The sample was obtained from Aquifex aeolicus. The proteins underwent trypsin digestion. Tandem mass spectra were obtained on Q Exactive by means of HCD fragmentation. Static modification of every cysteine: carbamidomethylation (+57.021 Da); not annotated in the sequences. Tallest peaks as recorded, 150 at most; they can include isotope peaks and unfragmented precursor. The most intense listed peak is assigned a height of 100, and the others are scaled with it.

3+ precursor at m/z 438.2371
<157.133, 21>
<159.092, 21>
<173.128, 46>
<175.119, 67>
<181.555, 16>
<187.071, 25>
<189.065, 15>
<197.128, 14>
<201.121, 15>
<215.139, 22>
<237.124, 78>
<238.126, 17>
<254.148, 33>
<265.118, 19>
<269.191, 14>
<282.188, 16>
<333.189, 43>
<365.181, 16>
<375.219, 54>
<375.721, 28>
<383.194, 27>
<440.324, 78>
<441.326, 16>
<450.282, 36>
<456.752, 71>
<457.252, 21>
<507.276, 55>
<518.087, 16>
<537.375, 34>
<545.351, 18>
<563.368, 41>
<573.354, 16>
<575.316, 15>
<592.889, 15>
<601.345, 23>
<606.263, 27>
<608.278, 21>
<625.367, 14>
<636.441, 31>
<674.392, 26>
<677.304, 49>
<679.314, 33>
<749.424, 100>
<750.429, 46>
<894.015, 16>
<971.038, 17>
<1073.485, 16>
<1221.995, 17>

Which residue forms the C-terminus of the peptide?
Arginine, written R.

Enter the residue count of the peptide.
11 amino acid residues.

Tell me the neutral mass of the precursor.
Multiplying (m/z − 1.00728) by 3 gives a neutral mass of 1311.689 Da.

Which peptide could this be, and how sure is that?
EGITYGEIFKR
Conf.: 0.90
Lower-ranked matches: none

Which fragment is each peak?
y1 at 175.119, b2 at 187.071, y4^2 at 282.188, y6^2 at 375.219, y6^2 M+1 at 375.721, b4-H2O at 383.194, y3 at 450.282, y7^2 at 456.752, y7^2 M+1 at 457.252, y8^2 at 507.276, y4 at 563.368, y5-H2O at 674.392, y6 at 749.424, y6 M+1 at 750.429

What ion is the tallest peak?
The peak at m/z 749.424 comes from y6, that is, the last 6 residues (GEIFKR), charge 1+.